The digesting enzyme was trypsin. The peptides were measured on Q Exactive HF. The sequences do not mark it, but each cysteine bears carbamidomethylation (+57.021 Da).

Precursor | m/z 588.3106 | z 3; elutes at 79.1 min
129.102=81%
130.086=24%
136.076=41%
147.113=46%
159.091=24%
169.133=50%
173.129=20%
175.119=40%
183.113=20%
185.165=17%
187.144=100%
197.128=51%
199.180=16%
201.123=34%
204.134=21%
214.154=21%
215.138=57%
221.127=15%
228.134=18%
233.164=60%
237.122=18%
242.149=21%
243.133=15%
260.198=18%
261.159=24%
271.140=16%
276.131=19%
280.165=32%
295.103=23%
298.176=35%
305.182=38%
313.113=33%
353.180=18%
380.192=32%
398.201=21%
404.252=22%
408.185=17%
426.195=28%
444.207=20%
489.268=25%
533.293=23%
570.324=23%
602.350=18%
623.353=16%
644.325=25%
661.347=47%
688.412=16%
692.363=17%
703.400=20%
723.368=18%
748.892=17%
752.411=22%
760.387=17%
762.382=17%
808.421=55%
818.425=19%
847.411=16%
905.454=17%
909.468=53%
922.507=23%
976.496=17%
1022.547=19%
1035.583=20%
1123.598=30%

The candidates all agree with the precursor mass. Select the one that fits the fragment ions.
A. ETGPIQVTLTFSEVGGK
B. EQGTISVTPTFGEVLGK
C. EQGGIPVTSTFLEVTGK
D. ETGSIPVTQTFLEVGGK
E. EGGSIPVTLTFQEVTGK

The peptide is EGGSIPVTLTFQEVTGK (E). In terms of matched b and y ions, the counts are 5 for A, 3 for B, 5 for C, 5 for D and 11 for E.

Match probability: 99%
Ion assignments: 129.102 -> y1-H2O, 130.086 -> y1-NH3, 147.113 -> y1, 204.134 -> y2, 280.165 -> internal SIP-H2O, 298.176 -> internal SIP, 305.182 -> y3, 313.113 -> b4-H2O, 404.252 -> y4, 426.195 -> b5-H2O, 444.207 -> b5, 533.293 -> y5, 644.325 -> y6-NH3, 661.347 -> y6, 723.368 -> b8-H2O, 808.421 -> y7, 909.468 -> y8, 1022.547 -> y9, 1123.598 -> y10